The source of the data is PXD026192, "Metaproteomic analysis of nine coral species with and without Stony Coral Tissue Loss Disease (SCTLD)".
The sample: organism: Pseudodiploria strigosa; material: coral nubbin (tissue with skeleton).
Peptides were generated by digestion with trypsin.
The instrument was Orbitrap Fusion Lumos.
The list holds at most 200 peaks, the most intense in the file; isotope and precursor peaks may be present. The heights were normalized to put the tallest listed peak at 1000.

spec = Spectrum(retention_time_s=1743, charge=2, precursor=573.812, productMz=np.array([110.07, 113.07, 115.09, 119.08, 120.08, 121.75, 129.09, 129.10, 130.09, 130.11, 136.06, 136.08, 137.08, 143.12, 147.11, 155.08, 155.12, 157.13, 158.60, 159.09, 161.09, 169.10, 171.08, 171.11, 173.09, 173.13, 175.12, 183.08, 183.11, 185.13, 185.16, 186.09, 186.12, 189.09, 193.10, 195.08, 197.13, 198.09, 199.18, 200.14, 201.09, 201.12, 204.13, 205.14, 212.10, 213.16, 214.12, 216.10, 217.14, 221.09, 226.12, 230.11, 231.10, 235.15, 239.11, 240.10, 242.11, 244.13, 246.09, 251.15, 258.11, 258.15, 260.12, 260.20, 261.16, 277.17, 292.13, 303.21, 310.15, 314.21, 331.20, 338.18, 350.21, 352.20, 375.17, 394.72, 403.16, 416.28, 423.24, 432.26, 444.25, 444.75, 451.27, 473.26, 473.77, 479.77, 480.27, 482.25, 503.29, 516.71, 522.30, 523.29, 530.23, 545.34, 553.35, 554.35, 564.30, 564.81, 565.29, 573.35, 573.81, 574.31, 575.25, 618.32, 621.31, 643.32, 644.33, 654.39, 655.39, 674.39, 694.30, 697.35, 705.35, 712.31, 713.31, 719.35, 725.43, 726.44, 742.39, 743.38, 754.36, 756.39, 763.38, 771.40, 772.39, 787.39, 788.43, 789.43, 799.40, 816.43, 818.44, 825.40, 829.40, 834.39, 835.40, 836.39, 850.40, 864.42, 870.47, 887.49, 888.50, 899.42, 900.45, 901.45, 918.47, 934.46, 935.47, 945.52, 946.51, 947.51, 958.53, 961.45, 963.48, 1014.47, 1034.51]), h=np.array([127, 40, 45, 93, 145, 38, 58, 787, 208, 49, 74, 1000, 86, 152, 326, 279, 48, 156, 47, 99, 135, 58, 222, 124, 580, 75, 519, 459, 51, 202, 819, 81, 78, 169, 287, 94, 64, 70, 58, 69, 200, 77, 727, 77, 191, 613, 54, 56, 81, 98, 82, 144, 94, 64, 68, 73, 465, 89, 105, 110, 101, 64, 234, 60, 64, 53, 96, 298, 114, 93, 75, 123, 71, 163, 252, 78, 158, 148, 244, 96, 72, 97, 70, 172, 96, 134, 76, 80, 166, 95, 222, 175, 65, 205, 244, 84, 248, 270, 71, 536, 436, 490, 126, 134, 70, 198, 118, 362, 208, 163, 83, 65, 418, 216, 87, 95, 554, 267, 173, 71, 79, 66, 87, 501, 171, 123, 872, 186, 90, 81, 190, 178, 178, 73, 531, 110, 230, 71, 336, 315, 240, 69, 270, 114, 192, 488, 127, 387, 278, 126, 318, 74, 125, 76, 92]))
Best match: TSAVNEIEKR
Confidence in the match: 99%
Formula: C47H83N15O18 | Intensity explained: 24% | Cleavages seen: 8 of 9 | Precursor neutral mass: 1145.609 Da | Specificity: one end was not made by the enzyme | Order not fixed by the main ion series: E8-K9
Peaks accounted for:
  161.09 a2
  171.08 b2-H2O
  175.12 y1
  189.09 b2
  242.11 b3-H2O
  258.15 internal-SAV
  260.12 b3
  394.72 y6^2
  432.26 y3
  444.25 y7^2
  479.77 y8^2
  480.27 y8^2 iso1
  523.29 y9^2
  545.34 y4
  564.81 precursor-H2O^2
  565.29 precursor-NH3^2
  573.81 precursor^2
  574.31 precursor^2 iso1
  674.39 y5
  697.35 b7-H2O
  771.40 y6-NH3
  788.43 y6
  789.43 y6 iso1
  870.47 y7-NH3
  887.49 y7
  888.50 y7 iso1
  958.53 y8